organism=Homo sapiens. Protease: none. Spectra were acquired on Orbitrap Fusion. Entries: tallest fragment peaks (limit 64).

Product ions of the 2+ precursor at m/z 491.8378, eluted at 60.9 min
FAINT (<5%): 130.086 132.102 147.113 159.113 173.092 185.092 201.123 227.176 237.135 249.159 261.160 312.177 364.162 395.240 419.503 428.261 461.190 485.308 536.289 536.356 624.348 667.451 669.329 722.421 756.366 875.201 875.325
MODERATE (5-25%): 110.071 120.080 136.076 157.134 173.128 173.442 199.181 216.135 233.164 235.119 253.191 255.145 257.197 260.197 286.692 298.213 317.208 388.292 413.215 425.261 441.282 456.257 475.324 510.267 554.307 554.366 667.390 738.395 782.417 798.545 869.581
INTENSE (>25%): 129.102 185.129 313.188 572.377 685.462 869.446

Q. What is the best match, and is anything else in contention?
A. IAIIPSKKL
Chance of being right: 0.99

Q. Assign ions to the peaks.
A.
mz,ion
132.102,y1
157.134,a2
185.092,internal PS
185.129,b2
199.181,internal II-CO
216.135,internal SK
227.176,internal II
257.197,internal KK
260.197,y2
286.692,y5^2
298.213,b3
313.188,internal PSK
388.292,y3
441.282,internal PSKK
475.324,y4
554.366,y5-H2O
572.377,y5
667.451,y6-H2O
685.462,y6
798.545,y7
869.581,y8

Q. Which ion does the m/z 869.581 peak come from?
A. That peak, m/z 869.581, is y8: the last 8 residues (AIIPSKKL), charge 1+.